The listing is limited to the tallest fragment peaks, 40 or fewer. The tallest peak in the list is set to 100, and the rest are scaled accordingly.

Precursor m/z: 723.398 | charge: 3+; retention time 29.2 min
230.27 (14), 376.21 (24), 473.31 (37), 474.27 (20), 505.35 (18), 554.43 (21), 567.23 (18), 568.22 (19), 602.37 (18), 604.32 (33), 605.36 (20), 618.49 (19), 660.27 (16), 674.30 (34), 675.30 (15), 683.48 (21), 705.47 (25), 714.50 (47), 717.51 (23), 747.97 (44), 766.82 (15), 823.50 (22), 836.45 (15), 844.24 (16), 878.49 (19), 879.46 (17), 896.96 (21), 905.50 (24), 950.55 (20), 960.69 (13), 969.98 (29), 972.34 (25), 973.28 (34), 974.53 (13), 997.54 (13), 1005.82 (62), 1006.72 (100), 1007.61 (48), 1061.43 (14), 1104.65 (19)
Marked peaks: 376.21 y1 +K(tmt), 554.43 y5²⁺, 683.48 y7²⁺ +EE, 747.97 y8²⁺ +E, 905.50 y11²⁺ +AED, 604.32 y11³⁺, 674.30 b4, 1061.43 b7 +EEE, 766.82 b9²⁺ +K(tmt)N, 823.50 b10²⁺ +L, 505.35 y2-H2O, 618.49 y3-H2O, 717.51 p-H2O³⁺, 675.30 b4+i
Peptide matches:
1) (tmt)-EAEDEEEK(tmt)NLFK(tmt): 99%
Formula: C87[13C]12H157N18[15N]3O32 | Theoretical neutral mass: 2167.1617 Da | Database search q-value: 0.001 | From protein: Translational activator of cytochrome c oxidase 1 (Taco1, Q8K0Z7) | Location: 217-228 | Protein's organism: Mus musculus | Observed mass: 2167.172 Da | Residues whose order the peaks leave open: A2-D4, K8-N9

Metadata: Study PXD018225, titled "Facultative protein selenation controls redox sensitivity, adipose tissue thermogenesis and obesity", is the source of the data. The biological material was derived from Mus musculus. Digested with trypsin. The mass spectrometer used was LTQ Orbitrap Velos, with CID as the fragmentation method. The fragment scans are low resolution (about ±0.5 m/z).